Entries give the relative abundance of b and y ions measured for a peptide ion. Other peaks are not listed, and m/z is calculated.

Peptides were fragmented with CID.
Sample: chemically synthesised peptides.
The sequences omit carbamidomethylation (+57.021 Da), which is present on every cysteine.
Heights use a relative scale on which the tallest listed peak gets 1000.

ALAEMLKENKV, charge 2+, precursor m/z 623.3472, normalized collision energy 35
531.287; 1000 (y9^2)
564.808; 603 (b10^2)
861.486; 397 (y7)
730.446; 346 (y6)
886.470; 346 (b8)
1000.513; 308 (b9)
1061.566; 282 (y9)
516.249; 244 (b5)
617.362; 231 (y5)
587.829; 218 (y10^2)
360.224; 205 (y3)
990.529; 205 (y8)
489.267; 179 (y4)
385.208; 154 (b4)
629.333; 154 (b6)
256.166; 141 (b3)
495.768; 128 (y8^2)
185.128; 103 (b2)
500.760; 90 (b9^2)
431.247; 64 (y7^2)
246.181; 51 (y2)
757.428; 51 (b7)
365.727; 26 (y6^2)
443.739; 13 (b8^2)
1128.608; 13 (b10)

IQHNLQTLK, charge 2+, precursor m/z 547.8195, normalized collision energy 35
427.248; 1000 (y7^2)
853.489; 740 (y7)
716.430; 240 (y6)
242.150; 140 (b2)
379.209; 100 (b3)
361.245; 90 (y3)
489.303; 70 (y4)
491.277; 70 (y8^2)
602.387; 70 (y5)
948.526; 60 (b8)
418.225; 50 (b7^2)
734.394; 50 (b6)
835.442; 50 (b7)
493.252; 40 (b4)
606.336; 40 (b5)
260.197; 20 (y2)
474.767; 20 (b8^2)

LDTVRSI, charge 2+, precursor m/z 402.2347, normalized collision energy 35
575.351; 1000 (y5)
229.118; 520 (b2)
375.235; 200 (y3)
474.303; 160 (y4)
690.378; 120 (y6)
330.166; 80 (b3)
672.367; 80 (b6)
585.336; 40 (b5)

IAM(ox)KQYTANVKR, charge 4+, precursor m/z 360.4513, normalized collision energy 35
442.571; 1000 (y11^3)
418.892; 470 (y10^3)
344.709; 120 (y6^2)
426.718; 60 (b7^2)
185.128; 40 (b2)
369.880; 20 (y9^3)
554.317; 20 (y9^2)
294.662; 10 (b5^2)
490.270; 10 (y8^2)

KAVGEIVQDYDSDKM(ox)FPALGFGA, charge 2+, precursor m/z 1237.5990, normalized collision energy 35
1062.520; 1000 (b19^2)
940.510; 940 (b9)
1218.600; 910 (b11)
1164.564; 890 (b21^2)
1420.659; 890 (b13)
632.340; 740 (y7)
1842.858; 720 (b16)
1534.688; 680 (y14)
1054.539; 630 (y10)
697.424; 540 (b7)
1193.075; 500 (b22^2)
1256.598; 480 (y12)
1103.573; 430 (b10)
825.483; 370 (b8)
598.356; 330 (b6)
1649.715; 330 (y15)
779.409; 280 (y8)
1371.625; 280 (y13)
1876.842; 280 (y17)
1005.977; 270 (b18^2)
1548.754; 260 (b14)
1091.030; 220 (b20^2)
1777.774; 220 (y16)
1695.789; 130 (b15)
1169.566; 120 (y11)
1305.632; 110 (b12)
485.272; 100 (b5)
1173.552; 100 (y22^2)
464.250; 90 (y5)
926.444; 90 (y9)
1989.926; 90 (y18)
1059.988; 70 (y19^2)
921.933; 60 (b16^2)
1138.033; 50 (y21^2)
889.391; 40 (y16^2)
938.925; 40 (y17^2)
970.459; 40 (b17^2)
1088.499; 40 (y20^2)
609.804; 20 (b11^2)
710.833; 20 (b13^2)
767.848; 20 (y14^2)
995.467; 20 (y18^2)
1939.911; 20 (b17)
535.287; 10 (y6)
686.316; 10 (y13^2)
848.398; 10 (b15^2)

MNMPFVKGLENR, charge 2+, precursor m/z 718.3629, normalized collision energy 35
530.301; 1000 (y9^2)
1059.595; 1000 (y9)
588.310; 840 (y5)
595.821; 500 (y10^2)
815.473; 290 (y7)
289.162; 230 (y2)
246.091; 210 (b2)
962.542; 160 (y8)
1147.564; 150 (b10)
652.843; 140 (y11^2)
621.252; 100 (b5)
377.131; 90 (b3)
848.416; 80 (b7)
1190.635; 80 (y10)
418.204; 60 (y3)
481.775; 60 (y8^2)
474.184; 40 (b4)
1018.521; 40 (b9)
1261.607; 30 (b11)
358.706; 20 (y6^2)
408.240; 20 (y7^2)
574.286; 20 (b10^2)
905.437; 20 (b8)
1304.678; 20 (y11)

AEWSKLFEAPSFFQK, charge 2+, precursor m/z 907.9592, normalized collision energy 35
753.393; 1000 (y6)
1100.541; 910 (y9)
824.430; 760 (y7)
1213.625; 720 (y10)
715.377; 530 (b6)
1062.526; 520 (b9)
953.473; 430 (y8)
991.488; 420 (b8)
807.919; 380 (y13^2)
862.446; 360 (b7)
697.343; 240 (b12^2)
474.198; 130 (b4)
602.293; 120 (b5)
1341.720; 100 (y11)
1393.679; 100 (b12)
422.240; 80 (y3)
671.364; 80 (y11^2)
1540.747; 80 (b13)
387.166; 60 (b3)
607.316; 60 (y10^2)
656.340; 60 (y5)
1428.752; 60 (y12)
1668.806; 60 (b14)
569.308; 50 (y4)
834.906; 40 (b14^2)
1159.578; 30 (b10)
1246.610; 30 (b11)
496.248; 20 (b8^2)
872.441; 20 (y14^2)
275.171; 10 (y2)
550.774; 10 (y9^2)
770.877; 10 (b13^2)

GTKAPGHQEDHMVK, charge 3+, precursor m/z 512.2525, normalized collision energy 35
624.793; 1000 (y11^2)
589.275; 940 (y10^2)
694.822; 830 (b13^2)
688.841; 390 (y12^2)
453.725; 300 (b9^2)
579.768; 260 (b11^2)
645.288; 230 (b12^2)
358.208; 200 (b4)
649.342; 180 (b7)
389.204; 170 (b8^2)
758.350; 150 (y6)
325.174; 120 (b7^2)
886.409; 100 (y7)
629.308; 90 (y5)
443.708; 70 (y7^2)
540.748; 70 (y9^2)
377.222; 60 (y3)
246.181; 40 (y2)
287.171; 40 (b3)
455.261; 30 (b5)
147.113; 20 (y1)
159.076; 20 (b2)
228.134; 20 (b5^2)
315.157; 10 (y5^2)

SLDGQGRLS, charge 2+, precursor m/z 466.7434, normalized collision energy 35
732.363; 1000 (y7)
432.257; 450 (y4)
201.123; 340 (b2)
617.337; 340 (y6)
414.222; 300 (b8^2)
316.150; 210 (b3)
714.353; 170 (b7)
366.685; 110 (y7^2)
501.230; 100 (b5)
560.315; 100 (y5)
357.680; 90 (b7^2)
219.134; 60 (y2)
373.172; 60 (b4)
827.437; 60 (b8)
423.227; 50 (y8^2)
375.235; 40 (y3)
280.661; 10 (y5^2)

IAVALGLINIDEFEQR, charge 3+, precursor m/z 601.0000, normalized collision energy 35
582.288; 1000 (y9^2)
823.358; 580 (y6)
638.424; 520 (b7)
525.340; 280 (b6)
667.341; 270 (y11^2)
865.551; 270 (b9)
468.318; 250 (b5)
579.289; 240 (y4)
751.508; 210 (b8)
808.936; 180 (y14^2)
708.331; 170 (y5)
432.220; 160 (y3)
759.402; 130 (y13^2)
303.178; 110 (y2)
355.234; 90 (b4)
412.183; 80 (y6^2)
723.883; 70 (y12^2)
936.442; 60 (y7)
1050.485; 60 (y8)
1222.704; 60 (b12)
284.197; 50 (b3)
978.635; 50 (b10)
175.119; 30 (y1)
185.128; 30 (b2)
290.148; 30 (y4^2)
844.454; 30 (y15^2)
354.669; 20 (y5^2)
1093.662; 20 (b11)

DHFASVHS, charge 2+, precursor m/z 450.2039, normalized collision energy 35
397.683; 1000 (b7^2)
253.093; 840 (b2)
647.315; 840 (y6)
392.690; 830 (y7^2)
400.162; 390 (b3)
500.246; 300 (y5)
429.209; 130 (y4)
657.299; 110 (b6)
236.103; 100 (b4^2)
243.109; 100 (y2)
471.199; 60 (b4)
558.231; 40 (b5)
250.627; 20 (y5^2)
279.619; 20 (b5^2)
324.161; 20 (y6^2)
342.177; 20 (y3)